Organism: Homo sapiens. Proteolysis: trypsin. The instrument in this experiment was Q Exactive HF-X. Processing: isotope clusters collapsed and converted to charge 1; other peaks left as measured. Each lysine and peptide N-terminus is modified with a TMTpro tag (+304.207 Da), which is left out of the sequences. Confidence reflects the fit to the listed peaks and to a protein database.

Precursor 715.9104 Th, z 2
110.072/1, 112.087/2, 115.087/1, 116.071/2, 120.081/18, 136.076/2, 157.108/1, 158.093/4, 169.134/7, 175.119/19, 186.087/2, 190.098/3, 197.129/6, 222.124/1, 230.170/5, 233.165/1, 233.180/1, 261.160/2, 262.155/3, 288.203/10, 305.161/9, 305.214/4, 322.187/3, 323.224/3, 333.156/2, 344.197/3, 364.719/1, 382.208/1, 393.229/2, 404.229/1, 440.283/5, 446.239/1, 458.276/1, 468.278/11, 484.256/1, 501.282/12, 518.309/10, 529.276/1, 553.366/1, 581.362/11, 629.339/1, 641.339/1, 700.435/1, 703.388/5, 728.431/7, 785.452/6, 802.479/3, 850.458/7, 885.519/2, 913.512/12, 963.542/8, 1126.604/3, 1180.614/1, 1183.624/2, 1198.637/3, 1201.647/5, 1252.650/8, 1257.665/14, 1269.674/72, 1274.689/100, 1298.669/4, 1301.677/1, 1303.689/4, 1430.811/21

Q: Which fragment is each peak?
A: parent+ at 1430.81 | y(1)+ at 175.12 | immonium F at 120.08 | y(4)-NH3+ at 501.28 | b(5)+ at 913.51 | b(2)+ at 581.36 | b(1)+ at 468.28 | y(4)+ at 518.31 | y(2)-NH3+ at 305.16 | y(8)+ at 963.54 | b(3)+ at 728.43 | y(7)+ at 850.46 | b(4)+ at 785.45 | a(1)+ at 440.28 | y(6)+ at 703.39 | y(1)-NH3+ at 158.09 | tag ion at 305.21 | y(2)+ at 322.19 | internal PVF at 344.20 | a(5)+ at 885.52 | immonium R-NH3 at 112.09 | internal FGQ at 333.16 | immonium Y at 136.08 | a(2)+ at 553.37 | y(3)-NH3+ at 404.23 | a(3)+ at 700.44 | internal LFGQ at 446.24 | internal GQPV at 382.21 | y(1)-H2O+ at 157.11 | y(5)-NH3+ at 629.34

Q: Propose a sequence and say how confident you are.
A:
  YLFGQPVFR, 99%

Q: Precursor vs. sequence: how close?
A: Calculated m/z 715.9094 implies an error of +1.4 ppm.

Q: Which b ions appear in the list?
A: b1, b2, b3, b4 and b5.